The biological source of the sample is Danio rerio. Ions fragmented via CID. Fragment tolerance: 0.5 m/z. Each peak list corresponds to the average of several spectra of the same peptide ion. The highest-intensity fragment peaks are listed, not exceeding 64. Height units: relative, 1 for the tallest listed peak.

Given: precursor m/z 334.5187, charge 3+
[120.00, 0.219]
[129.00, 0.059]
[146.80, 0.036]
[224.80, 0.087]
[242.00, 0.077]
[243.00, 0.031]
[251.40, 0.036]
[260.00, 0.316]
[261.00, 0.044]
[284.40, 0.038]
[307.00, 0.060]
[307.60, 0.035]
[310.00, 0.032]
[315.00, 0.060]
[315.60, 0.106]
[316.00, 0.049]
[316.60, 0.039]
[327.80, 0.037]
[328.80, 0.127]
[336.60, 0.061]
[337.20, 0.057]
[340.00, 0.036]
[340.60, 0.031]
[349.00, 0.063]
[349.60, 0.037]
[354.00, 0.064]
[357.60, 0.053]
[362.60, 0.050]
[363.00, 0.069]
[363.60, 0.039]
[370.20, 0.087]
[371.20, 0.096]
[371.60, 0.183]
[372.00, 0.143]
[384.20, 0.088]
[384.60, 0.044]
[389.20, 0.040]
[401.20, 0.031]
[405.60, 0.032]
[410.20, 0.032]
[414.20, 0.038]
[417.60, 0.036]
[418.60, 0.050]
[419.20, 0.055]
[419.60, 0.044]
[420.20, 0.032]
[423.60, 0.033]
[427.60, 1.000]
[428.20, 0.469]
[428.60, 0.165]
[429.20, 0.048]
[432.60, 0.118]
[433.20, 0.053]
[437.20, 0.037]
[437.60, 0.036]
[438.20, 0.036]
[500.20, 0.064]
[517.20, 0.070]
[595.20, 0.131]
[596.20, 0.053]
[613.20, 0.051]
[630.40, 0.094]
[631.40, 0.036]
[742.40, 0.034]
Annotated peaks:
ion	m/z
y(2) +IK	260.00
y(3) +E	389.20
y(4) +Q	517.20
y(5) +I	630.40
y(5)++	315.60
y(6)++ +H	384.20
y(7)++ +S	427.60
b(6)++	371.60
y(3)-H2O	371.20
b(5)-H2O	595.20
parent-H2O+++	328.80
Imm-F	120.00
b(5)-H2O 13C	596.20
y(5) 13C	631.40
Candidate sequences:
* FSHIQEIK - 0.99
Chemical formula: C46H72N12O13 | Monoisotopic mass: 1000.5342 Da | Organism: Danio rerio | Stretches of unproven order: I7-K8